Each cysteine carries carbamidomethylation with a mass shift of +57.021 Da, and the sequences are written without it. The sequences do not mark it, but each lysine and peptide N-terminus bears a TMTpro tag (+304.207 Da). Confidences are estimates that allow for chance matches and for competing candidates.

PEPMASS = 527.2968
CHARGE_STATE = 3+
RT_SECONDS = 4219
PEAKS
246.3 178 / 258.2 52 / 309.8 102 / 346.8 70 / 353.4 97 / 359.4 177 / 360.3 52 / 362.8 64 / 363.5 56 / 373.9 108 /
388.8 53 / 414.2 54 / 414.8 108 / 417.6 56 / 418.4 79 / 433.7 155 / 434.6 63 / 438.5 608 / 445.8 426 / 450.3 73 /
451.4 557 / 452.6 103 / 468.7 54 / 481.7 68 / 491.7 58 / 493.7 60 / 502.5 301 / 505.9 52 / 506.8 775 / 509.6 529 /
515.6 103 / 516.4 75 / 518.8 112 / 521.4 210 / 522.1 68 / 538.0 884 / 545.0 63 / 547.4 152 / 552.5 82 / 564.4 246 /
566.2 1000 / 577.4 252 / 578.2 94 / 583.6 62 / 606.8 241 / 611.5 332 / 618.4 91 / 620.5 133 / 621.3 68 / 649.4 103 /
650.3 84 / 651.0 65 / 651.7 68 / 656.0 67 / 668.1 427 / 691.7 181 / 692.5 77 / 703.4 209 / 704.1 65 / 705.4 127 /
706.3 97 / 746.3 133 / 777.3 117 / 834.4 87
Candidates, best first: {"LEAQEQAFLAR": "fairly confident"}
Modifications: only the fixed ones; Monoisotopic mass: 1578.8690 Da; Explained intensity: 40%; Bond coverage: 10 of 10; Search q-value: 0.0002; Protein match: G patch domain-containing protein 4 (GPATCH4, Q5T3I0); Measured neutral mass: 1578.869 Da; Order not fixed by the main ion series: none
Marked peaks: 246.3 y2, 359.4 y3, 577.4 y5, 705.4 y6, 353.4 y6++, 834.4 y7, 481.7 y8++, 418.4 b1, 547.4 b2, 618.4 b3, 746.3 b4, 438.5 b5++, 502.5 b6++, 538.0 b7++, 611.5 b8++, 668.1 b9++, 703.4 b10++, 521.4 precursor-H2O+++, 360.3 y3 iso1, 578.2 y5 iso1

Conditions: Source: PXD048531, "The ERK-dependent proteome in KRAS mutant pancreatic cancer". The sample under study is from Homo sapiens. Conditions of this sample: material: cultured cells; health: pancreatic ductal adenocarcinoma (KRAS mutant); extract: total peptides (global proteome); multiplexed conditions: SCH772984 1 uM vs vehicle (DMSO), 1 h and 24 h; fraction: 16. enzyme=trypsin. MS2 spectra: CID, acquired on Orbitrap Fusion Lumos. Fragment m/z values are accurate only to about 0.5.